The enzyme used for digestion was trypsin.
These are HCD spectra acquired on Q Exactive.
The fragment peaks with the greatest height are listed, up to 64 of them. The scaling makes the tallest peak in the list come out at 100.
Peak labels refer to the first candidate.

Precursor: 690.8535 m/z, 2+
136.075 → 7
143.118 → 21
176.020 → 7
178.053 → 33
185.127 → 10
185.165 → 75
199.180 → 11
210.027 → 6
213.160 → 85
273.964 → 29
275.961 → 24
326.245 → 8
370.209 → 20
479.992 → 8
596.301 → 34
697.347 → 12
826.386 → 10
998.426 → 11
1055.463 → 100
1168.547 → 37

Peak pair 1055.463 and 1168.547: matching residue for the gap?
The distance between the peaks is 113.084, which fits the residue mass of leucine or isoleucine (L/I), 113.084.

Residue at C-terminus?
Residue: arginine (R).

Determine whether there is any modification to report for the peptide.
Yes, the peptide bears a heavy SILAC label on R13.

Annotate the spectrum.
  185.127 y1
  185.165 a2
  213.160 b2
  326.245 b3
  370.209 y3
  596.301 y5
  697.347 y6
  826.386 y7
  998.426 y9
  1055.463 y10
  1168.547 y11

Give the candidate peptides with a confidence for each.
VLIGGDETPEGQR(+10) [0.99]

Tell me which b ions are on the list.
b2 and b3.

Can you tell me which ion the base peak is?
m/z 1055.463 represents y10, namely the last 10 residues (GGDETPEGQR), charge 1+.

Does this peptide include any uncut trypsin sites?
No site was missed.

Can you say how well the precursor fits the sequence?
Calculated m/z: 690.8533; error: +0.3 ppm.